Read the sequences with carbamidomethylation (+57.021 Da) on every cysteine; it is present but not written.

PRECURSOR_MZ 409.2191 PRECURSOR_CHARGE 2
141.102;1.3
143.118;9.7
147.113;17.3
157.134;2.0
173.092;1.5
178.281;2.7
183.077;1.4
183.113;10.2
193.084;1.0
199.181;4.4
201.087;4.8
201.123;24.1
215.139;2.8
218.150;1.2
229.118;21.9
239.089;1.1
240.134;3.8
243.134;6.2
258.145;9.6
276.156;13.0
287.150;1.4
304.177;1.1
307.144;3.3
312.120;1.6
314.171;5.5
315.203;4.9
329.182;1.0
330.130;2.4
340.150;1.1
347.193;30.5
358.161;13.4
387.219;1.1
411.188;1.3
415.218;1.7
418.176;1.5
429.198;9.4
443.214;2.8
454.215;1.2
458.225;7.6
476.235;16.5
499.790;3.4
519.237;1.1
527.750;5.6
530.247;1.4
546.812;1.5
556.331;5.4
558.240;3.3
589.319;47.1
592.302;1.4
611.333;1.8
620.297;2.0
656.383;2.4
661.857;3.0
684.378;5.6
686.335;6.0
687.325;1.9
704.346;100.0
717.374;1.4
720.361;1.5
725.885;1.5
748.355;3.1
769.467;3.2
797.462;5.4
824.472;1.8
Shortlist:
#1 IDLEAEK (very strong)
PTMs: none
Formula: C35H60N8O14
Monoisotopic mass: 816.4229 Da
Precursor error: +0.9 ppm
Matched intensity: 76%
Neutral mass: 816.424 Da
Order not shown by the fragments: none
Ions assigned: y6 704.346; y5 589.319; y3 347.193; a2 201.123; b2 229.118; y1 147.113; y4 476.235; DLE internal 358.161; y2 276.156; y2-18 258.145; DLEA internal 429.198; y4-18 458.225; LE internal 243.134; y6-18 686.335; LEA internal 314.171; EA internal 201.087; LE-28 internal 215.139; LEAE internal 443.214; EAE internal 330.130; y6-17 687.325; EAE-18 internal 312.120; EA-28 internal 173.092; EA-18 internal 183.077; DLE-18 internal 340.150; y3-18 329.182

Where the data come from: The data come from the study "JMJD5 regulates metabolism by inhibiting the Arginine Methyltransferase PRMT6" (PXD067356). Organisms in this study: Homo sapiens and Mus musculus. Conditions of this sample: genotype: JMJD5 wild type. Digestion enzyme: trypsin. Mass spectrometer Orbitrap Fusion Lumos, fragmentation HCD.